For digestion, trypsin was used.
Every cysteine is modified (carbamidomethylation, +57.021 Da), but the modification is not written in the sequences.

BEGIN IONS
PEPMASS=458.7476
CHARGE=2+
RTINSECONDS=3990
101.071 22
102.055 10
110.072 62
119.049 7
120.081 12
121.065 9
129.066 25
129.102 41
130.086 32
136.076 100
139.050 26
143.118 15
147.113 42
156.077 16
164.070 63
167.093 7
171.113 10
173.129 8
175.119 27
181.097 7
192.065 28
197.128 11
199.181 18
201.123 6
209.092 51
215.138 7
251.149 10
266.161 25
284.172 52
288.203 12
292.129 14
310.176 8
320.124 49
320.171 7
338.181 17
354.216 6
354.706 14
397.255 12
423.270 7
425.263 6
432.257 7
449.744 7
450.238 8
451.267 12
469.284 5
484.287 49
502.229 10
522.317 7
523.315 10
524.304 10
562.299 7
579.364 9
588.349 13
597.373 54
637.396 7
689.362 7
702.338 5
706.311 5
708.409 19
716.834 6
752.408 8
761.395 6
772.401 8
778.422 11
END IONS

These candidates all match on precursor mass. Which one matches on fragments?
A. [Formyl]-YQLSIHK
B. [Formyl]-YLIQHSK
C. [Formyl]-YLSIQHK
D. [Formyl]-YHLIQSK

A, which is [Formyl]-YQLSIHK.

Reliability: high
Peak identities: {"101.071": "imm. Q", "110.072": "imm. H", "129.102": "y1-H2O", "130.086": "y1-NH3", "136.076": "imm. Y", "147.113": "y1", "164.070": "a1", "173.129": "internal LS-CO", "192.065": "b1", "201.123": "internal LS", "251.149": "internal IH", "266.161": "y2-H2O", "284.172": "y2", "292.129": "a2", "320.124": "b2", "320.171": "internal SIH-H2O", "338.181": "internal SIH", "354.216": "y6-H2O²⁺", "354.706": "y6-NH3²⁺", "397.255": "y3", "449.744": "prec-H2O²⁺", "450.238": "prec-NH3²⁺", "451.267": "internal LSIH", "484.287": "y4", "502.229": "b4-H2O", "579.364": "y5-H2O", "597.373": "y5", "708.409": "y6-NH3"}